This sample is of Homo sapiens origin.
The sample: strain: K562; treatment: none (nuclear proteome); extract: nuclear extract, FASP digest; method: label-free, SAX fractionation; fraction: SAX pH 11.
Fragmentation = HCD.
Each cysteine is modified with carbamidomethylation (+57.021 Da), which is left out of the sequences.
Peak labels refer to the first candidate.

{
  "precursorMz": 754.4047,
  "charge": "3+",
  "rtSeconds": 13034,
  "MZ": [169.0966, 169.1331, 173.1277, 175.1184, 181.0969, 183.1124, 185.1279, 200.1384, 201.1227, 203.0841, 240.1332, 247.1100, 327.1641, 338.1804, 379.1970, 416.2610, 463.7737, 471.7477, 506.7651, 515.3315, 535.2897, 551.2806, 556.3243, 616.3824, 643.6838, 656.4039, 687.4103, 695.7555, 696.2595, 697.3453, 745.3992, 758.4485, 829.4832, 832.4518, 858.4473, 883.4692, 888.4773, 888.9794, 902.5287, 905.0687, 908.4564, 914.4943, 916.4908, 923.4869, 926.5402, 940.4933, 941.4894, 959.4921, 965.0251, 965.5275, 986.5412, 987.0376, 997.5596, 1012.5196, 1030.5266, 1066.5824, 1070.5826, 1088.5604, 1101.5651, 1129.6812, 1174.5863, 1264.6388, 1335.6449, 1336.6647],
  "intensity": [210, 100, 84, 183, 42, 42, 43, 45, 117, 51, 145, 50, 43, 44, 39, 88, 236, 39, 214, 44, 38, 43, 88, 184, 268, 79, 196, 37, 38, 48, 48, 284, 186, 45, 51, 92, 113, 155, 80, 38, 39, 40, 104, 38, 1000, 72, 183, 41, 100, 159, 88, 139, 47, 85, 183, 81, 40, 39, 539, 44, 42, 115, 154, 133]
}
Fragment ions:
175.1184  y1
416.2610  y4
515.3315  y5
616.3824  y6
687.4103  y7
758.4485  y8
829.4832  y9
926.5402  y10
463.7737  y10++
997.5596  y11
379.1970  b4
858.4473  b9
959.4921  b10
1030.5266  b11
1101.5651  b12
551.2806  b12++
1264.6388  b13
1335.6449  b14
923.4869  b20++
1066.5824  y23-H2O++
941.4894  b10-H2O
1012.5196  b11-H2O
506.7651  b11-H2O++
169.0966  int. AP
173.1277  int. TV-CO
183.1124  int. TV-H2O
201.1227  int. TV
240.1332  int. APA
338.1804  int. HTV
Top hit: (pyro)-QAPVAAHTVTAAYAPAAATVAVAR
How sure: almost certain
PTMs: cyclisation to pyroglutamate on the N-terminus
Calculated mass: 2260.1964 Da
Precursor mass error: -1.8 ppm
Matched intensity: 65%
Backbone bonds with an ion: 14 of 23
Protein match: Zinc finger RNA-binding protein (ZFR, Q96KR1)
Observed mass: 2260.192 Da
Order not fixed by the main ion series: Q1-V4, A5-V9, A21-A23